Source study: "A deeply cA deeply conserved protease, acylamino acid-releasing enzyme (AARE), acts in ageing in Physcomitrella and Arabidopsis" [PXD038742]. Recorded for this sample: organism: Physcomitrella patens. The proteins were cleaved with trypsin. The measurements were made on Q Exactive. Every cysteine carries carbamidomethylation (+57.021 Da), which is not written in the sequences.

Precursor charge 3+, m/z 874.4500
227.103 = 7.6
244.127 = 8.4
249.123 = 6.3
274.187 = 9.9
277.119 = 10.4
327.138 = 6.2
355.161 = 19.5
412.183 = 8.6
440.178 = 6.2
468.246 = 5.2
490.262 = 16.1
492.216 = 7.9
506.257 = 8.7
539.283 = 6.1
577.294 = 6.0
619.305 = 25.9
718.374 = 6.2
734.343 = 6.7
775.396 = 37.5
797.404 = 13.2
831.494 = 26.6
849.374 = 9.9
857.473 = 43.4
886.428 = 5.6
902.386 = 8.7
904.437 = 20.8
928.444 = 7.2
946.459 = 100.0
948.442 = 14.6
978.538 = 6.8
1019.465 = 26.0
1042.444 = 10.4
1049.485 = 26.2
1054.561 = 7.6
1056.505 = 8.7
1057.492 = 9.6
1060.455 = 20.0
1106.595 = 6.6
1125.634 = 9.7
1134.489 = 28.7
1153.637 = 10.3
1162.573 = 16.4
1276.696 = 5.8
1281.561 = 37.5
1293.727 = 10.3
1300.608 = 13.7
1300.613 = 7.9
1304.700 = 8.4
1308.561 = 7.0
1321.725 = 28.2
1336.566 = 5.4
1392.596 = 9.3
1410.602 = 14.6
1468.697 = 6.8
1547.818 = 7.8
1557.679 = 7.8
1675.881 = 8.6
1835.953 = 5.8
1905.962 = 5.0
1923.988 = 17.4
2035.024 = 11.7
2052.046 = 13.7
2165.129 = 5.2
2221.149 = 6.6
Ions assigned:
506.26: y6+
577.29: y7+
946.46: y11+
1300.61: y14+
1468.70: y16+
1923.99: y20+
2052.05: y21+
2165.13: y22+
1054.56: b10+
1153.64: b11+
1321.73: b13+
1547.82: b15+
1675.88: b16+
928.44: y11-H2O+
1056.51: y12-H2O+
1057.49: y12-NH3+
1905.96: y20-H2O+
2035.02: y21-NH3+
440.18: b5-NH3+
1304.70: b13-NH3+
1125.63: a11+
1293.73: a13+
355.16: int. PEQ
412.18: int. EQPG
Possible peptides: {"LGDNGLQSLRVPAPEQPGTNAGSASGK": "90%"}
Modifications: none | Chemical formula: C109H181N35O40 | Theoretical neutral mass: 2620.3205 Da | Matched intensity: 37% | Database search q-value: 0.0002 | Observed mass: 2620.328 Da
Further peaks fit a co-eluting peptide: SAEGKDQADSAFEFDDEGVESEVR (3+), giving y2+ 274.19, y4+ 490.26, y5+ 619.31, y6+ 718.37, y7+ 775.40, b9+ 902.39, y8+ 904.44, y9+ 1019.47, b11+ 1060.46, y10+ 1134.49, y11+ 1281.56, b13+ 1336.57, y12+ 1410.60, y13+ 1557.68